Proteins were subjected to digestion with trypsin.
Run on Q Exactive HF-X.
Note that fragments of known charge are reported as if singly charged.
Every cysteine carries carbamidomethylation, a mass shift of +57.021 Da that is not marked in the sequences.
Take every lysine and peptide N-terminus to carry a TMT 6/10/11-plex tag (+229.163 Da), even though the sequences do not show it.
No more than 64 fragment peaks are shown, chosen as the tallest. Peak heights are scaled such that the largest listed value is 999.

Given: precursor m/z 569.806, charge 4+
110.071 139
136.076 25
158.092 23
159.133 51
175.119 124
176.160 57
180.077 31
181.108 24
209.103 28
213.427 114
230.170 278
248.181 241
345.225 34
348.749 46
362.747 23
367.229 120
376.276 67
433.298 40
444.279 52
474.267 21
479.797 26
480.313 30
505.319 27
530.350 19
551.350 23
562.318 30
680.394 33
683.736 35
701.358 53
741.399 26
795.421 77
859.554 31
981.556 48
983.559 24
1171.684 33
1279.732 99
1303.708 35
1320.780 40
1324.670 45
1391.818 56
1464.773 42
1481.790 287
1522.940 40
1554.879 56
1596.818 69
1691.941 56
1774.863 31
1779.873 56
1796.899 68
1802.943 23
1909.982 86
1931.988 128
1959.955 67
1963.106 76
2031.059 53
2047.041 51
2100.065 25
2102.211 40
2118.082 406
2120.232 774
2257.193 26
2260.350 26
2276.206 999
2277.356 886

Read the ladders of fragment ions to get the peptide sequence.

A precursor at m/z 569.806 with charge 4+ means a neutral mass of 2275.195 Da.

y series, reading in from the C-terminus, initial value water plus a proton (19.018):
y1 175.119: +156.101 = R
y3 345.225: +170.106 = a gap, perhaps A + V, or G + L/I
y4 474.267: +129.042 = E
y? 1279.732: +805.465 = a gap, not read here
y? 1481.790: +202.058 = a gap, perhaps A + M, or D + S
y? 1596.818: +115.028 = D
y? 1796.899: +200.081 = a gap, perhaps A + E
y? 1909.982: +113.083 = L/I
From the final y ion to the full peptide (MH+): 366.22 = H with the terminal +229.16

b ladder, starting at 1.007 for a proton, read from the N-terminus:
b1 367.229: +366.222 = H with the terminal +229.16
b2 480.313: +113.084 = L/I
b3 551.350: +71.037 = A
b4 680.394: +129.044 = E
b5 795.421: +115.027 = D
b? 1802.943: +1007.522 = a gap, not read here
b? 1931.988: +129.045 = E
b? 2031.059: +99.071 = V
(MH+ - H2O) less the final b ion: 227.13 = a gap, perhaps A + R, or L/I + N, or Q + V

From b 2031.059, y 175.119 and the neutral mass: 71.03 = A

So far the sequence reads HLAED[202.058 Da][805.465 Da]EVAR, with masses in place of the unread parts. I and L are not distinguished.

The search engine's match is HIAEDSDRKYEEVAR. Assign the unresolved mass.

SD weighs 202.059, for the gap of 202.058.
RK[TMT6plex]YE weighs 805.465, for the gap of 805.465.
Its calculated mass is 2275.196 Da, and the precursor gives 2275.195.

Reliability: very high
Explained peaks:
mz,ion
2276.206,precursor
1481.790,y10
230.170,whole tag
110.071,imm(H)
1931.988,b12
175.119,y1
367.229,b1
1279.732,y8
1909.982,y14
795.421,b5
1596.818,y11
1796.899,y13
1779.873,y13-NH3
2031.059,b13
1464.773,y10-NH3
345.225,y3
680.394,b4
480.313,b2
562.318,y7++
741.399,y10++
136.076,imm(Y)
551.350,b3
1802.943,b11
158.092,y1-NH3
474.267,y4